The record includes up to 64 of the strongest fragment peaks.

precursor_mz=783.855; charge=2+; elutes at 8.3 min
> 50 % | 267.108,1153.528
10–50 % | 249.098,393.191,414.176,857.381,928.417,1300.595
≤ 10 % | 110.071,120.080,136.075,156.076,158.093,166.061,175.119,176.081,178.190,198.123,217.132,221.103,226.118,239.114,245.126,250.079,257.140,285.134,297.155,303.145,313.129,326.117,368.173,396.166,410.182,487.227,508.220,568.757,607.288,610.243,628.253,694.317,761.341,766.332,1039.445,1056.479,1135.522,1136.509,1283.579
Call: EHFPQAYSVDMSR
Conf.: 0.99
Competing matches: none in contention
Calculated mass: 1565.6933 Da; Intensity explained: 90%; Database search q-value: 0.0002; Neutral mass: 1565.695 Da; Order not shown by the fragments: E1-H2, M11-S12
What each peak is:
m/z 175.119: y1
m/z 393.191: y3
m/z 508.220: y4
m/z 607.288: y5
m/z 694.317: y6
m/z 857.381: y7
m/z 928.417: y8
m/z 1056.479: y9
m/z 1153.528: y10
m/z 1300.595: y11
m/z 267.108: b2
m/z 414.176: b3
m/z 158.093: y1-NH3
m/z 245.126: y2-NH3
m/z 1039.445: y9-NH3
m/z 1135.522: y10-H2O
m/z 1136.509: y10-NH3
m/z 568.757: y10-NH3^2
m/z 1283.579: y11-NH3
m/z 249.098: b2-H2O
m/z 396.166: b3-H2O
m/z 239.114: a2
m/z 198.123: int PQ-CO
m/z 226.118: int PQ
m/z 257.140: int HF-CO
m/z 285.134: int HF
m/z 297.155: int PQA
m/z 110.071: immonium H
m/z 120.080: immonium F
m/z 136.075: immonium Y

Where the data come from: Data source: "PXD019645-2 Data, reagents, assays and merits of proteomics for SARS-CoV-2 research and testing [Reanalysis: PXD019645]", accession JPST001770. The peptides result from digestion with trypsin. Acquisition was done on Orbitrap Fusion Lumos.